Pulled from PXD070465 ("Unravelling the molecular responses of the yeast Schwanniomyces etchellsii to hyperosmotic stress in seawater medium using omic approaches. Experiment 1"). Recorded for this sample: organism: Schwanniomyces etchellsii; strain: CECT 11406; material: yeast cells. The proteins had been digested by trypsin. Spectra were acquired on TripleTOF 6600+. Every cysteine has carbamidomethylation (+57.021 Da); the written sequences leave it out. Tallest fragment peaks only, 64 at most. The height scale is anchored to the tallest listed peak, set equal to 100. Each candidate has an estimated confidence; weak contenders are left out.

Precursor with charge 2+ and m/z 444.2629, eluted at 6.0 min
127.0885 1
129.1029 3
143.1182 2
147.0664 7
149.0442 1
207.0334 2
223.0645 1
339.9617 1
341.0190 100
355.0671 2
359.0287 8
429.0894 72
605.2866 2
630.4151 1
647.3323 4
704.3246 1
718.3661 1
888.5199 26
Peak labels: y5 at 630.4151 | y1-H2O at 129.1029
Suggested sequence: AGELIKEK
Estimated confidence: 60%
Neutral mass: 886.511 Da